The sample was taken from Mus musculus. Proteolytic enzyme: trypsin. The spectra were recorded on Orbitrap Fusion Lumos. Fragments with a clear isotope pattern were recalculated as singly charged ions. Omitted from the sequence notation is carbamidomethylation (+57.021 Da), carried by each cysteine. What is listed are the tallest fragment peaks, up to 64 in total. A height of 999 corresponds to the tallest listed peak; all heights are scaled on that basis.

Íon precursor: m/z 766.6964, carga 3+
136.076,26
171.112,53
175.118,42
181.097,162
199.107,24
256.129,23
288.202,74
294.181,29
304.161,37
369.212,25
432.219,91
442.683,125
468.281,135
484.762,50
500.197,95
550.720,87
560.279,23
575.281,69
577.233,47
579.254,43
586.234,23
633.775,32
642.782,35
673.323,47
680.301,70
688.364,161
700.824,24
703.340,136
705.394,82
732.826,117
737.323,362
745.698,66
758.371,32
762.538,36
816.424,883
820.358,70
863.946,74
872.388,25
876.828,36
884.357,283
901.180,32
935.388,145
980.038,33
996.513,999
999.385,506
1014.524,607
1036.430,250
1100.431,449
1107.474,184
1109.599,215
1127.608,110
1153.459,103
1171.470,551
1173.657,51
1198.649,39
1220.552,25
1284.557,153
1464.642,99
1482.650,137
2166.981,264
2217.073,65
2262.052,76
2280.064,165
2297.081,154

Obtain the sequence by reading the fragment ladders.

Neutral precursor mass: 2297.067 Da, from m/z 766.6964 at charge 3+.

y ladder from the C-terminus, baseline water + proton = 19.018:
y1 175.118: +156.100 = R
y2 304.161: +129.043 = E
y3 432.219: +128.058 = Q
y4 579.254: +147.035 = M(+15.99)
y5 680.301: +101.047 = T
y6 737.323: +57.022 = G
y7 884.357: +147.034 = M(+15.99)
y8 999.385: +115.028 = D
y9 1100.431: +101.046 = T
y10 1171.470: +71.039 = A
y11 1284.557: +113.087 = L/I
y13 1482.650: +198.093 = a gap that may be P + T (this step gives no order)
Gap between the last y ion and the whole peptide (MH+): 815.42 = an open gap

b fragments, read from the N-terminus, starting with one proton (1.007):
b? 369.212: +368.205 = an open gap
b? 468.281: +99.069 = V
b? 688.364: +220.083 = a gap that may be G + Y (this step gives no order)
b? 816.424: +128.060 = Q
b? 1014.524: +198.100 = a gap that may be P + T (this step gives no order)
b? 1127.608: +113.084 = L/I
b? 1198.649: +71.041 = A

Reading, N- to C-terminus: <368.205>V<220.083>Q<198.100>LATDM[+15.9949]GTM[+15.9949]QER (unresolved stretches are given as masses). Any L could be I.

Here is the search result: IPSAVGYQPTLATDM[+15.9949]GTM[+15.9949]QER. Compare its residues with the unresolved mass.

- IPSA: calculated 368.206, observed 368.205
- GY: calculated 220.085, observed 220.083
- PT: calculated 198.100, observed 198.100
The whole peptide comes to 2297.067 Da, against 2297.067 measured.

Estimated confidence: confident
Peak assignments: 996.513 b(10)-H2O, 816.424 b(8), 1014.524 b(10), 1171.470 y(10), 999.385 y(8), 1100.431 y(9), 737.323 y(6), 884.357 y(7), 2166.981 y(20)-H2O, 1036.430 y(9)-CH4SO, 1109.599 b(11)-H2O, 1107.474 y(10)-CH4SO, 181.097 internal PT-H2O, 688.364 b(7), 1284.557 y(11), 935.388 y(8)-CH4SO, 1482.650 y(13), 468.281 b(5), 442.683 y(7)++, 732.826 y(13)-H2O++, 1127.608 b(11), 1153.459 y(10)-H2O, 1464.642 y(13)-H2O, 500.197 y(8)++, 432.219 y(3), 550.720 y(9)++, 680.301 y(5), 820.358 y(7)-CH4SO, 575.281 internal PSAVGY, 171.112 internal AV, 577.233 y(10)-H2O++, 673.323 y(6)-CH4SO, 579.254 y(4), 175.118 y(1), 1198.649 b(12), 304.161 y(2), 642.782 y(11)++, 633.775 y(11)-H2O++, 136.076 Imm-Y, 1220.552 y(11)-CH4SO, 369.212 b(4), 199.107 internal PT, 256.129 internal PSA, 586.234 y(10)++